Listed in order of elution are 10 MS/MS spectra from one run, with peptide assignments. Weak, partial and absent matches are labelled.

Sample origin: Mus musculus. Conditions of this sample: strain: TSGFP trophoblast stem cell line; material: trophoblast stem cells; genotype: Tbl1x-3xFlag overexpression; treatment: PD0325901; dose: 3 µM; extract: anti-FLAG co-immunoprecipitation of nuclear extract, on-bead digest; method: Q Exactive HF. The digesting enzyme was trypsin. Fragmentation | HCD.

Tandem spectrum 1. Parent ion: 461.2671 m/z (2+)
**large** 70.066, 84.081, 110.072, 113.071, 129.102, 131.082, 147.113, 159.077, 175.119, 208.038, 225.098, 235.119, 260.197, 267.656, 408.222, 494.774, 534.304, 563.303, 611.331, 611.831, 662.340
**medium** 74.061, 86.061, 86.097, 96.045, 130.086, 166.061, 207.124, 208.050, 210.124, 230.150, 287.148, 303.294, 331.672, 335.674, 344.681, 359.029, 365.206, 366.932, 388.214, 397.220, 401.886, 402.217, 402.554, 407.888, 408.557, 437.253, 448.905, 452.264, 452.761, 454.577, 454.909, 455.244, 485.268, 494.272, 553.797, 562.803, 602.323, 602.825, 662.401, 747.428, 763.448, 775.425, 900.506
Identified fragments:
* 129.102 = y1-H2O
* 70.066 = immonium P
* 110.072 = immonium H
* 662.340 = b6
* 147.113 = y1
* 84.081 = immonium K-NH3
* 260.197 = y2
* 331.672 = b6++
* 388.214 = b7++
* 130.086 = y1-NH3
* 86.097 = immonium L/I
* 452.264 = precursor-H2O++
* 747.428 = a7
* 775.425 = b7
* 365.206 = b3
Shortlist:
- HARPAELK, 80%
Observed mass: 920.520 Da

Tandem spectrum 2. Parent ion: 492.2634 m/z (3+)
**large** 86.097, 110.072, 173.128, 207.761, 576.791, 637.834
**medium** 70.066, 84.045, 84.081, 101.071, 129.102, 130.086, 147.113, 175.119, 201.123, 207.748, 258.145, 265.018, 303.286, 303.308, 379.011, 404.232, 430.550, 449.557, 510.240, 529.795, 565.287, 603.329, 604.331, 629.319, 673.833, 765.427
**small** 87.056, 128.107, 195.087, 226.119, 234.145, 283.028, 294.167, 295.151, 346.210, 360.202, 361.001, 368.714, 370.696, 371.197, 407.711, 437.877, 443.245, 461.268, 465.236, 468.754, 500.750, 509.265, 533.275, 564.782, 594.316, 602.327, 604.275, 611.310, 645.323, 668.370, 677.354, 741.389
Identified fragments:
* 173.128 = a2
* 637.834 = y11++
* 110.072 = immonium H
* 86.097 = immonium L/I
* 129.102 = y1-H2O
* 510.240 = int(SEHR)
* 147.113 = y1
* 70.066 = immonium P
* 529.795 = y9++
* 765.427 = y7
* 84.081 = immonium K-NH3
* 201.123 = b2
* 101.071 = immonium Q
* 84.045 = immonium E-H2O
* 130.086 = y1-NH3
* 565.287 = b10++
* 258.145 = y2-NH3
* 629.319 = y11-NH3++
* 294.167 = int(HR)
* 226.119 = int(PQ)
* 668.370 = y6
* 461.268 = y8++
* 594.316 = y10++
* 346.210 = y3
Shortlist:
- SISEHRPPPQAQK, 99%
Calculated monoisotopic mass: 1473.7688 Da | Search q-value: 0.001 | From protein: NHS-like protein 3 (Nhsl3, A2A7S8) | Observed mass: 1473.768 Da

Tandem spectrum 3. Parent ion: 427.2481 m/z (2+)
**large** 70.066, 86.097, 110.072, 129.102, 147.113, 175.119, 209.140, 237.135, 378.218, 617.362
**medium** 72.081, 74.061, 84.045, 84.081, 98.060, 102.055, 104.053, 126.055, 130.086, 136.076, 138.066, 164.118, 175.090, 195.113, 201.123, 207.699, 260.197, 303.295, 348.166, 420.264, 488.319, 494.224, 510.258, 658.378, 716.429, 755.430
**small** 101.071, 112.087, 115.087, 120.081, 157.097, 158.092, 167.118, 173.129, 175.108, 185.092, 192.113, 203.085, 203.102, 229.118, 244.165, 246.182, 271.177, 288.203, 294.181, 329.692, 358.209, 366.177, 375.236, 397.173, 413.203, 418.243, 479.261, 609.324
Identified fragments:
* 110.072 = immonium H
* 209.140 = a2
* 617.362 = y5
* 237.135 = b2
* 86.097 = immonium L/I
* 175.119 = y1
* 716.429 = y6
* 72.081 = immonium V
* 488.319 = y4
* 84.045 = immonium E-H2O
* 102.055 = immonium E
* 348.166 = b3-H2O
* 201.123 = int(IS)
* 375.236 = y3
* 158.092 = y1-NH3
* 366.177 = b3
* 173.129 = int(IS-CO)
* 229.118 = int(VE)
* 271.177 = y2-NH3
* 112.087 = immonium R-NH3
* 358.209 = y3-NH3
* 418.243 = precursor-H2O++
* 479.261 = b4
* 288.203 = y2
Shortlist:
- HVEISIR, 99%
Calculated monoisotopic mass: 852.4818 Da | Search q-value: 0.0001 | From protein: Scm-like with four MBT domains protein 2 (Sfmbt2, Q5DTW2) | Observed mass: 852.482 Da

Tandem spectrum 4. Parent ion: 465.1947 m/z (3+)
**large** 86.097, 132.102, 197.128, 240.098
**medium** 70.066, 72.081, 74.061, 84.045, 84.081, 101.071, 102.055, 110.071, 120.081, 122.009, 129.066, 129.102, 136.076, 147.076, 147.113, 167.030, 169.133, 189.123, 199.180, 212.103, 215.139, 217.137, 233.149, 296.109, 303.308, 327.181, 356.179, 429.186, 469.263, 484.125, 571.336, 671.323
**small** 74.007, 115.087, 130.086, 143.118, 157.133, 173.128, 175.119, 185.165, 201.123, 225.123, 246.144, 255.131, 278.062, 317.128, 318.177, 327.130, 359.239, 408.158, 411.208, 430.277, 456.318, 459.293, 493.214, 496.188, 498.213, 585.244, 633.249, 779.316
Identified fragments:
* 86.097 = immonium L/I
* 84.045 = immonium E-H2O
* 102.055 = a1
* 129.102 = y1-H2O
* 215.139 = a2
* 147.113 = y1
* 74.061 = y1++
* 296.109 = y2
* 101.071 = immonium Q
* 84.081 = immonium K-NH3
* 110.071 = immonium H
* 429.186 = y7-NH3++
* 493.214 = y8-NH3++
* 130.086 = y1-NH3
* 633.249 = y5
* 225.123 = b2-H2O
* 496.188 = y4
* 317.128 = y5++
Shortlist:
- ELC(+45.99)QQIHAEC(+45.99)K, 90%
Calculated monoisotopic mass: 1392.5658 Da | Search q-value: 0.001 | From protein: ATP-dependent RNA helicase DDX42 (Ddx42, Q810A7) | Observed mass: 1392.562 Da

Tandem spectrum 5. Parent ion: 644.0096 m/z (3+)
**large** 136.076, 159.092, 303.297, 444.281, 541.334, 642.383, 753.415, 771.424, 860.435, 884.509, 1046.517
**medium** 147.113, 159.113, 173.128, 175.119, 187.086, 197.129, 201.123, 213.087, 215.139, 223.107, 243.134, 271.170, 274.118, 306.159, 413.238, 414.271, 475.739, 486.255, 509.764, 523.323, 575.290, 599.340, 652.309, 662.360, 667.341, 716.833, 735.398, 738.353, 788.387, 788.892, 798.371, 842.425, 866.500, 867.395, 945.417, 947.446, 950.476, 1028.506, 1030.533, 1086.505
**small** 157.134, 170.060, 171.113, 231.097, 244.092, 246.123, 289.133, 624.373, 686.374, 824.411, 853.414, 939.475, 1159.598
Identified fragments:
* 541.334 = y5
* 771.424 = y7
* 159.092 = immonium W
* 642.383 = y6
* 1046.517 = b9
* 884.509 = y8
* 753.415 = y7-H2O
* 860.435 = b8
* 444.281 = y4
* 271.170 = y5++
* 1028.506 = b9-H2O
* 243.134 = int(EI)
* 842.425 = b8-H2O
* 215.139 = int(EI-CO)
* 147.113 = y1
* 599.340 = b5
* 201.123 = int(IS)
* 173.128 = int(IS-CO)
* 866.500 = y8-H2O
* 486.255 = b4
* 213.087 = int(ET-H2O)
* 274.118 = int(SW)
* 523.323 = y5-H2O
* 624.373 = y6-H2O
* 686.374 = b6
* 1159.598 = b10
* 246.123 = int(SW-CO)
* 231.097 = int(ET)
Shortlist:
- VKEEISSSWIETPPSIK, 99%
Calculated monoisotopic mass: 1929.0095 Da | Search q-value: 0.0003 | From protein: Eomesodermin homolog (Eomes, O54839) | Observed mass: 1929.007 Da

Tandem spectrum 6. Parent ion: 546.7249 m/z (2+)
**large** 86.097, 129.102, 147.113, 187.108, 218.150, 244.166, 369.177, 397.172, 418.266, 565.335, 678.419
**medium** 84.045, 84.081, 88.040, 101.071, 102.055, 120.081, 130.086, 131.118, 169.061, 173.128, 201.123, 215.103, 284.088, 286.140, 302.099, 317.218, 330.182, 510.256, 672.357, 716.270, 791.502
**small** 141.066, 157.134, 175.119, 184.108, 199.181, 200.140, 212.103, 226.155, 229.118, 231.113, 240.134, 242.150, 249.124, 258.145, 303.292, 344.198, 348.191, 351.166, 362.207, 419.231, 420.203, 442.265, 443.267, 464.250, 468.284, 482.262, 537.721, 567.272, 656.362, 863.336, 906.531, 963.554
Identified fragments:
* 120.081 = immonium F
* 84.045 = immonium Q-NH3
* 101.071 = a1
* 716.270 = y5
* 863.336 = y6
* 567.272 = y4
* 537.721 = precursor-H2O++
* 420.203 = y3
* 212.103 = b2-H2O
* 175.119 = y1
Shortlist:
- QTFC(+45.99)FMNR, 90%
Calculated monoisotopic mass: 1091.4351 Da | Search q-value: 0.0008 | From protein: Actin filament-associated protein 1 (Afap1, Q80YS6) | Observed mass: 1091.435 Da
Apparently also in the isolation window: EGDLLFTVAK [z=2] - y1 147.113, y2 218.150, b3 302.099, y3 317.218, y4 418.266, y5 565.335, y6 678.419, y7 791.502, y8 906.531, y9 963.554

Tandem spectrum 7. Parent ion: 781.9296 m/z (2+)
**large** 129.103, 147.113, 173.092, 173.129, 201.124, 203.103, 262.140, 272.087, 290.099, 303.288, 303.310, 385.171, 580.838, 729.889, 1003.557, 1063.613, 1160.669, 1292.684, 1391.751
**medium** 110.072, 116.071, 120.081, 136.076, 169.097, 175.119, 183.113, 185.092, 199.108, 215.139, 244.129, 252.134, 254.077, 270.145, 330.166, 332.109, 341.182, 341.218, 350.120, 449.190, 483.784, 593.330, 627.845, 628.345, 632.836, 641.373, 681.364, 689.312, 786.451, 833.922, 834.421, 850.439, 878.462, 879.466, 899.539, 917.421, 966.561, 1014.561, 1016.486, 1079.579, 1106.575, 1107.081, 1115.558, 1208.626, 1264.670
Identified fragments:
* 580.838 = y10++
* 1160.669 = y10
* 272.087 = b3-H2O
* 385.171 = b4-H2O
* 1063.613 = y9
* 147.113 = y1
* 129.103 = y1-H2O
* 290.099 = b3
* 262.140 = y2
* 483.784 = y8++
* 244.129 = y2-H2O
* 966.561 = y8
* 110.072 = immonium H
Shortlist:
- DSSLPPHILEVIDK, 90%
Calculated monoisotopic mass: 1561.8352 Da | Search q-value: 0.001 | From protein: Probable ATP-dependent RNA helicase DDX23 (Ddx23, D3Z0M9) | Observed mass: 1561.845 Da

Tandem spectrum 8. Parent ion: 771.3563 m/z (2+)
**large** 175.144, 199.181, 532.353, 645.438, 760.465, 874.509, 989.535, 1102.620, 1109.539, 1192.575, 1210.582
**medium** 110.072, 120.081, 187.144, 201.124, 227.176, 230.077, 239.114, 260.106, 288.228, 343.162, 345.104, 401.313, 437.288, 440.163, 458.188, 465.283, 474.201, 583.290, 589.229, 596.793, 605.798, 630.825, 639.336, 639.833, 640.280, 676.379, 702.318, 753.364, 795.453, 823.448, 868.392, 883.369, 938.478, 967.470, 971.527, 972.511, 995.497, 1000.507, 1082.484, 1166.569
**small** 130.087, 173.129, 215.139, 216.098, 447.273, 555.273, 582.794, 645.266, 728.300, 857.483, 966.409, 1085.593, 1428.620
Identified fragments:
* 1082.484 = y10
* 868.392 = y8
* 201.124 = b2
* 640.280 = y6
* 753.364 = y7
* 440.163 = y4
* 130.087 = y1-NH3
* 1428.620 = y13
* 173.129 = a2
Shortlist:
- ISMQDVDLSLGSC(+45.99)K, 90%
Calculated monoisotopic mass: 1540.6935 Da | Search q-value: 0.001 | From protein: AHNAK nucleoprotein (Ahnak, E9Q616) | Observed mass: 1540.698 Da

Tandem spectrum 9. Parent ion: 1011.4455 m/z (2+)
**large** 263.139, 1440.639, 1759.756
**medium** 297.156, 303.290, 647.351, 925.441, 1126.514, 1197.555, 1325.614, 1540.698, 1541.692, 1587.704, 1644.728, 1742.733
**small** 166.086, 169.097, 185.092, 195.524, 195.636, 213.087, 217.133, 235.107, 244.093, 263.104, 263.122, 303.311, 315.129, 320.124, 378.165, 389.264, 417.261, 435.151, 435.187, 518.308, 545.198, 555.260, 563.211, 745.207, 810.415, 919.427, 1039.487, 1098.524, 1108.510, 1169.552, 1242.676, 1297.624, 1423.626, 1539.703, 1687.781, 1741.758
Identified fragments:
* 263.139 = y2
* 1759.756 = b15
* 1440.639 = b12
* 925.441 = b7
* 1197.555 = b10
* 1325.614 = b11
* 1742.733 = b15-NH3
* 647.351 = b5
* 1126.514 = b9
* 1587.704 = b13
* 1644.728 = b14
* 810.415 = b6
* 1039.487 = b8
* 378.165 = y3
* 417.261 = b3
* 1169.552 = a10
* 235.107 = int(DF-CO)
* 320.124 = int(DFG)
* 1741.758 = b15-H2O
* 1297.624 = a11
* 213.087 = int(DP)
* 166.086 = y1
* 244.093 = int(QD)
* 263.104 = int(DF)
* 1098.524 = a9
* 185.092 = int(DP-CO)
* 435.151 = int(DFGD)
* 389.264 = a3
* 1108.510 = b9-H2O
* 435.187 = y4
* 315.129 = int(AQD)
* 518.308 = b4
Shortlist:
- RFITEYDNSAQDFGDPF, 99%
Calculated monoisotopic mass: 2020.8803 Da | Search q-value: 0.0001 | From protein: Periphilin 1 (Pphln1, G3X959) | Observed mass: 2020.876 Da

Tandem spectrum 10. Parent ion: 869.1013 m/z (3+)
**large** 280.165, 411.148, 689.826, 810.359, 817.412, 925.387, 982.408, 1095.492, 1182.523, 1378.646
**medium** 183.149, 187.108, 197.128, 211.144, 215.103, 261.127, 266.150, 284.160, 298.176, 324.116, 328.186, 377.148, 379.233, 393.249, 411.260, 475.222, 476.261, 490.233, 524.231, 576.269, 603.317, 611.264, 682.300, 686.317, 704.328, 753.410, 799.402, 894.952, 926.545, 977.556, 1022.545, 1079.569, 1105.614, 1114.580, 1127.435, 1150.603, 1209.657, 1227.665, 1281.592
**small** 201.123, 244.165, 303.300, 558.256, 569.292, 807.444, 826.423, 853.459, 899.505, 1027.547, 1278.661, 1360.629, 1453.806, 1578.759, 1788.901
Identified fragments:
* 982.408 = y9
* 1378.646 = y13
* 1182.523 = y11
* 689.826 = y13++
* 810.359 = y7
* 1095.492 = y10
* 280.165 = int(PLS-H2O)
* 411.148 = y3
* 925.387 = y8
* 266.150 = int(PVS-H2O)
* 611.264 = y5
* 682.300 = y6
* 197.128 = int(PV)
* 284.160 = int(PVS)
* 1281.592 = y12
* 298.176 = int(PLS)
* 211.144 = int(PL)
* 183.149 = int(PL-CO)
* 187.108 = int(VS)
* 328.186 = a3
* 524.231 = y4
* 894.952 = y17++
* 324.116 = y2
* 411.260 = int(PLSL)
* 1360.629 = y13-H2O
* 1578.759 = y15
* 201.123 = int(LS)
* 569.292 = int(PVSLGD)
* 1788.901 = y17
Shortlist:
- (+42.01)-DVVMTQTPLSLPVSLGDQASISC(+45.99)R, 90%
Calculated monoisotopic mass: 2604.2597 Da | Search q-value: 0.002 | Observed mass: 2604.282 Da